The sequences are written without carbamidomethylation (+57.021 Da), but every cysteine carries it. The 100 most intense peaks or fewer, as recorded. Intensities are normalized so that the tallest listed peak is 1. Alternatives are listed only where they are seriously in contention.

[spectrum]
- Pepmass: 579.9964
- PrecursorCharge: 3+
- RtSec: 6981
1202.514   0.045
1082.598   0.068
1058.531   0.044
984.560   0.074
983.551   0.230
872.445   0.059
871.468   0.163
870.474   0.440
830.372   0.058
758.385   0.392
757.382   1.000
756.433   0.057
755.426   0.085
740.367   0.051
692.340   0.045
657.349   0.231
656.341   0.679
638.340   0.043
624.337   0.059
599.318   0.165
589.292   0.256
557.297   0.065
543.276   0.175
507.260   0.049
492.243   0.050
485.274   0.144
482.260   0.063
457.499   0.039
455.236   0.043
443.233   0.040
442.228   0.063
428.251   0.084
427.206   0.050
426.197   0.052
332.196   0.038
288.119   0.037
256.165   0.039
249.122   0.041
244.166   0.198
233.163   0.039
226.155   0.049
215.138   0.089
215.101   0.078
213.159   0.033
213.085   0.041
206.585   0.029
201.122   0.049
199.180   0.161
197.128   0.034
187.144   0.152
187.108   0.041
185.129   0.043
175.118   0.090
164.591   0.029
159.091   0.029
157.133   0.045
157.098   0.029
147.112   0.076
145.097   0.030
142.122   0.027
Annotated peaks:
ion	m/z
y1	147.112
y2	244.166
y4	428.251
y5	485.274
y6	599.318
y7	656.341
y8	757.382
y9	870.474
y10	983.551
b2	215.138
b6	557.297
b8	755.426
y2-H2O	226.155
y3-H2O²⁺	157.098
y8-NH3	740.367
b2-H2O	197.128
b5-H2O	482.260
b7-H2O	638.340
a2	187.144
int DV-CO	187.108
int VL	213.159
int DV	215.101
int VGV	256.165
int TAD	288.119
y7+i	657.349
b8+i	756.433
y8+i	758.385
y10+i	984.560
Peptide: ITADVGVVLITGNGPSPK
Reliability: favoured, 70%
Could also be: ITADVGVVIITGNGPSPK - outside chance, 25%

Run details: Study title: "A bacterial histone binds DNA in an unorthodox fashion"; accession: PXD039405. Sample conditions: organism: Bdellovibrio bacteriovorus; material: cells; extract: whole cell extract; method: Q Exactive, HCD, 120 min gradient. Enzyme: trypsin. Fragmentation technique: HCD.